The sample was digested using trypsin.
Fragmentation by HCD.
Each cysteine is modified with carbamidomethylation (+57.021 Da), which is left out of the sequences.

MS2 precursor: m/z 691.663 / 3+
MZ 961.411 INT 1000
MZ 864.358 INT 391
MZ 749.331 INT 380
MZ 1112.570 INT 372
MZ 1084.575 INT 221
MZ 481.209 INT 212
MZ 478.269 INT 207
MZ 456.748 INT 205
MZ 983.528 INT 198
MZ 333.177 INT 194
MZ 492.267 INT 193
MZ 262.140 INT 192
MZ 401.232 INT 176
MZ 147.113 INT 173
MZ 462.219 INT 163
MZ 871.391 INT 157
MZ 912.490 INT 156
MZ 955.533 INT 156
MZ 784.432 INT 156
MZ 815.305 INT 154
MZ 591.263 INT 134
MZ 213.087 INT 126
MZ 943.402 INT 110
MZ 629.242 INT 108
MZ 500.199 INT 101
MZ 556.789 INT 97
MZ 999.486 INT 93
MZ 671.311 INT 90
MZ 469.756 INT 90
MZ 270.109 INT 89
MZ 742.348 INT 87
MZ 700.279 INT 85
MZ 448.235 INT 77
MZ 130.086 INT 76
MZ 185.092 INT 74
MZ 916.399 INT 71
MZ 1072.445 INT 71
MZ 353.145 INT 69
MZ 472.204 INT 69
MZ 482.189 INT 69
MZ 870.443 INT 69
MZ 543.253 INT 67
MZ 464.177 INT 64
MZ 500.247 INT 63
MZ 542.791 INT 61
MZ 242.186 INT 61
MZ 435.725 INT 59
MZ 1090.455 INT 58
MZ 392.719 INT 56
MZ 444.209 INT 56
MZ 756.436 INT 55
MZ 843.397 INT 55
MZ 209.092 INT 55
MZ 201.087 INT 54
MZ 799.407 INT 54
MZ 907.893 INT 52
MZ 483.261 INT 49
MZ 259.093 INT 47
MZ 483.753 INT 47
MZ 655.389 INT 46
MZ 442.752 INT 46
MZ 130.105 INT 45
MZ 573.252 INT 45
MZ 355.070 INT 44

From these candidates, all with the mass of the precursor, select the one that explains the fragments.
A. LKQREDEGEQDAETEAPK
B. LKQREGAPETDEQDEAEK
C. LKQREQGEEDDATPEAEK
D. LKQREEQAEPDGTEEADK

Answer: D (LKQREEQAEPDGTEEADK).

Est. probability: 99%
Labelled peaks: 130.086 = y1-NH3, 147.113 = y1, 185.092 = internal-PD-CO, 201.087 = internal-AE, 213.087 = internal-PD, 242.186 = b2, 259.093 = internal-EE, 262.140 = y2, 270.109 = internal-PDG, 333.177 = y3, 392.719 = b6²⁺, 444.209 = y4-H2O, 448.235 = b7-NH3²⁺, 456.748 = b7²⁺, 462.219 = y4, 472.204 = y9-H2O²⁺, 481.209 = y9²⁺, 483.261 = b8-H2O²⁺, 483.753 = b8-NH3²⁺, 492.267 = b8²⁺, 500.199 = internal-PDGTE, 543.253 = internal-QREE, 556.789 = b9²⁺, 573.252 = y5-H2O, 591.263 = y5, 629.242 = internal-PDGTEE, 655.389 = b5, 749.331 = y7, 756.436 = a6, 784.432 = b6, 864.358 = y8, 907.893 = y16-NH3²⁺, 912.490 = b7, 916.399 = y16²⁺, 943.402 = y9-H2O, 955.533 = a8, 961.411 = y9, 983.528 = b8, 1072.445 = y10-H2O, 1084.575 = a9, 1090.455 = y10, 1112.570 = b9